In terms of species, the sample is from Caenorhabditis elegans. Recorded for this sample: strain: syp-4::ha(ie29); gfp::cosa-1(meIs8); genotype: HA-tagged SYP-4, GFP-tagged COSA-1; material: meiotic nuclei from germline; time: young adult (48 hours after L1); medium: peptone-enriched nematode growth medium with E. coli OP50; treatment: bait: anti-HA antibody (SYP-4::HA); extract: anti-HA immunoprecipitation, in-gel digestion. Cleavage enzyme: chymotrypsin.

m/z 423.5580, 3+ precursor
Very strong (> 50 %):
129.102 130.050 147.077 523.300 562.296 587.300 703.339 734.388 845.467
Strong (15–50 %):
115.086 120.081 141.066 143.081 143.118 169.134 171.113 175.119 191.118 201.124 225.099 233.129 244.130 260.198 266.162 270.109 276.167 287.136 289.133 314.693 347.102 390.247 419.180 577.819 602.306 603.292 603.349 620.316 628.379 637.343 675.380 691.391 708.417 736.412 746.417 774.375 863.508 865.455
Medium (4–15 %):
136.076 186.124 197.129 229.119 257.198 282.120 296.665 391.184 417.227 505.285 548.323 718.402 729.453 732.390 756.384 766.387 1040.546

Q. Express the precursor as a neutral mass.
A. Multiplying (m/z − 1.00728) by 3 gives a neutral mass of 1267.652 Da.

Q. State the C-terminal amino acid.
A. Glutamine, Q.

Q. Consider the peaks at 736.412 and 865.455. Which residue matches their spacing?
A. The spacing of 129.043 matches glutamate (E), whose residue mass is 129.043.

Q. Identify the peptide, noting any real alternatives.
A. {"HKVASNVEVGTQ": "99%"}

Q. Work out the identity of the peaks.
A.
  130.050 y1-NH3
  147.077 y1
  266.162 b2
  287.136 y3-H2O
  505.285 b5-H2O
  523.300 b5
  620.316 b6-NH3
  637.343 b6
  708.417 a7
  718.402 b7-H2O
  736.412 b7
  865.455 b8

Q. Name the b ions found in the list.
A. b2, b5, b6, b7 and b8.